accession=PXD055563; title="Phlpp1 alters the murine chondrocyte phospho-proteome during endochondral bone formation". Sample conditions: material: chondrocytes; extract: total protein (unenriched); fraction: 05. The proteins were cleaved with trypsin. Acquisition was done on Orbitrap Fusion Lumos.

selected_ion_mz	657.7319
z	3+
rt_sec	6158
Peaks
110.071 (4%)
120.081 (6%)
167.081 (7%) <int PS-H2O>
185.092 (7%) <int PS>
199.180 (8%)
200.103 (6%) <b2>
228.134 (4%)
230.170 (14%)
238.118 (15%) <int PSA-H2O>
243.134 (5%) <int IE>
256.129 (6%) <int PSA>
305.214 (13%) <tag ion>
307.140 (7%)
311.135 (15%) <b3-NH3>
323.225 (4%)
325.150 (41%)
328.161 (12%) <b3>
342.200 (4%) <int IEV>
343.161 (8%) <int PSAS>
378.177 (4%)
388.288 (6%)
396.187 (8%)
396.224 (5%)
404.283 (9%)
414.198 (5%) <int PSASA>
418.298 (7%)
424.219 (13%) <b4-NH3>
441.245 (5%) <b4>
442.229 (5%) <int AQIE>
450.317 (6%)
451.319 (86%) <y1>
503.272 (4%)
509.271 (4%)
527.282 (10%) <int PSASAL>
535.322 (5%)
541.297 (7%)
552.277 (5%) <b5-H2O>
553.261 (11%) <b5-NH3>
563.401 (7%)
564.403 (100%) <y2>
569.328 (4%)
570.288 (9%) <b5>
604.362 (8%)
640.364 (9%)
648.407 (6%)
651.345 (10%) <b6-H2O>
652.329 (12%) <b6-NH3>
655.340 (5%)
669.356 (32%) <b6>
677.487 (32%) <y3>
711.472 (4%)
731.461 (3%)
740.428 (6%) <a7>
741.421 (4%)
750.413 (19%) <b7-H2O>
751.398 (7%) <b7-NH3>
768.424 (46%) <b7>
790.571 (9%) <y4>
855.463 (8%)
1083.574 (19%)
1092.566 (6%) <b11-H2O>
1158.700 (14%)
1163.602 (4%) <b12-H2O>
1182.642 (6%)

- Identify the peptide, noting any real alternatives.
  QAQIEVVPSASALIIK(+304.21)
Probability correct: 99%

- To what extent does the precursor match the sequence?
  The mass error is +0.1 ppm, as the calculated m/z is 657.7318.

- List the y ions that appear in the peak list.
  y1, y2, y3 and y4.